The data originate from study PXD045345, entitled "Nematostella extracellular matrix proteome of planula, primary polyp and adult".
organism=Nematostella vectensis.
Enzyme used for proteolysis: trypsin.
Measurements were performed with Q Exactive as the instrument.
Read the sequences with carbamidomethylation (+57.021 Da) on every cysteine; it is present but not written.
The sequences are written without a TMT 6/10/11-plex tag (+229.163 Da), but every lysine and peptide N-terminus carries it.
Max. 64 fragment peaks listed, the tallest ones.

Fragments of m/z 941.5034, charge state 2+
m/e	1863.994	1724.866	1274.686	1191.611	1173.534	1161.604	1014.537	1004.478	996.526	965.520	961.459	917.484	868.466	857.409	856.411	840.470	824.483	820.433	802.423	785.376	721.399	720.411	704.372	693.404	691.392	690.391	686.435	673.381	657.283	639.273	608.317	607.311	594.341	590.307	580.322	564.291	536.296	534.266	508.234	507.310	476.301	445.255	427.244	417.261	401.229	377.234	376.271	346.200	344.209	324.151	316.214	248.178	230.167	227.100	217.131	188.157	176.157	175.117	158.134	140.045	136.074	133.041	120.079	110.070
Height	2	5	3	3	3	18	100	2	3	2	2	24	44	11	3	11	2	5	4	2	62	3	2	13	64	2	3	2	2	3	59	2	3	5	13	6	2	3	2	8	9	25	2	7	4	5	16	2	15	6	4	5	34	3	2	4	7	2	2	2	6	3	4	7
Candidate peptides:
1. NTYIFPPEPSMK (0.99)
Mods: only the fixed ones | Monoisotopic mass: 1881.0112 Da | Explained intensity: 84% | Bonds covered: 11 of 11 | From protein: methylmalonyl-CoA mutase (NEMVEDRAFT_v1g238314, A7RHJ6) | Residues: 224-235 | Taxon: Nematostella vectensis | Measured neutral mass: 1880.992 Da | Residues the ladder does not order: none
Peak identities:
m/z 376.271: y1
m/z 507.310: y2
m/z 594.341: y3
m/z 691.392: y4
m/z 820.433: y5
m/z 917.484: y6
m/z 1014.537: y7
m/z 1161.604: y8
m/z 1274.686: y9
m/z 344.209: b1
m/z 445.255: b2
m/z 608.317: b3
m/z 721.399: b4
m/z 868.466: b5
m/z 965.520: b6
m/z 1191.611: b8
m/z 673.381: y4-H2O
m/z 802.423: y5-H2O
m/z 996.526: y7-H2O
m/z 427.244: b2-H2O
m/z 590.307: b3-H2O
m/z 704.372: b4-NH3
m/z 316.214: a1
m/z 417.261: a2
m/z 580.322: a3
m/z 693.404: a4
m/z 840.470: a5
m/z 227.100: internal PE
m/z 324.151: internal PPE
m/z 508.234: internal PPEPS
m/z 639.273: internal PPEPSM
m/z 120.079: imm. F
m/z 136.074: imm. Y
m/z 230.167: tag ion